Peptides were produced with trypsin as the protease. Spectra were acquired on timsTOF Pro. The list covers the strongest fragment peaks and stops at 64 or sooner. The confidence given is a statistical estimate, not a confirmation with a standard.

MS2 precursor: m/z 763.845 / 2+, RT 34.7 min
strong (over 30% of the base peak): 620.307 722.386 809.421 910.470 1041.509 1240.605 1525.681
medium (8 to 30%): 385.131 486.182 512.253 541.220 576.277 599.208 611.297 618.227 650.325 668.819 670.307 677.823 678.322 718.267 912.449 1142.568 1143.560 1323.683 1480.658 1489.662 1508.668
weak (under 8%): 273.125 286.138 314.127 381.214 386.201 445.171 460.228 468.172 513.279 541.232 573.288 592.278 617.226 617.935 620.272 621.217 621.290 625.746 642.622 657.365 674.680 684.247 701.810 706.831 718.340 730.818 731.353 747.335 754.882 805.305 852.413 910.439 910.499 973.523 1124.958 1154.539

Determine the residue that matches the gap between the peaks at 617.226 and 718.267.
The gap comes to 101.041. The residue that fits is threonine (T), residue mass 101.048.

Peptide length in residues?
14 residues.

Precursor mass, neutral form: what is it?
In daltons, 1525.675, from (m/z − 1.00728) × 2.

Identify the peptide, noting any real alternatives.
GDDPTMTSPLMYAK [0.99]

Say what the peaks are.
internal-TSP	286.138
y3	381.214
b4	385.131
internal-DPTM	445.171
b5-H2O	468.172
b5	486.182
y4	512.253
b6-H2O	599.208
y11-H2O(2+)	611.297
b6	617.226
y11(2+)	620.307
y12-H2O(2+)	668.819
y12(2+)	677.823
y12(2+) 13C	678.322
b7	718.267
y6	722.386
b8	805.305
y7	809.421
y8	910.470
y9	1041.509
y10	1142.568

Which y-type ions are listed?
y3, y4, y6, y7, y8, y9, y10, y11 and y12.

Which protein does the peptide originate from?
2-oxoglutarate dehydrogenase E1 component (sucA, A0A0H3C4B5), residues 502 to 515.

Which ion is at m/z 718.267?
m/z 718.267 is identified as b7, representing the first 7 residues (GDDPTMT), charge 1+.